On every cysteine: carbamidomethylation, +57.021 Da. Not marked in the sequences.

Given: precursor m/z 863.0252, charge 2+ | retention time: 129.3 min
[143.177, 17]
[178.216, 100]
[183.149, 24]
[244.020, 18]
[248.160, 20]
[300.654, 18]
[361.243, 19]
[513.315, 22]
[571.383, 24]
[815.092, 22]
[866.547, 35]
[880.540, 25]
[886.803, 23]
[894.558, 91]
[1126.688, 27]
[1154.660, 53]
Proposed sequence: RFPVAPLIPYPLITK
Certainty: 0.90
Not ruled out: none in contention
Modifications: none | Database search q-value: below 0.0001 | Organism: Homo sapiens | Neutral mass: 1724.036 Da | Order not shown by the fragments: R1-I8, P9-Y10, P11-L12, T14-K15
Assignments:
248.160: y2
361.243: y3
571.383: y5
894.558: b8
1154.660: b10

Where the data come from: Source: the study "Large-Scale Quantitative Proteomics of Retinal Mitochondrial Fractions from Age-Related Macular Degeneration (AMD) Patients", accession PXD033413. The sample comes from Homo sapiens. Conditions of this sample: material: retinal pigment epithelium, organelle-enriched fraction; clinical group: early AMD (Minnesota Grading System stage 2). Digestion of the proteins employed trypsin. For these measurements the instrument was Orbitrap Fusion Lumos.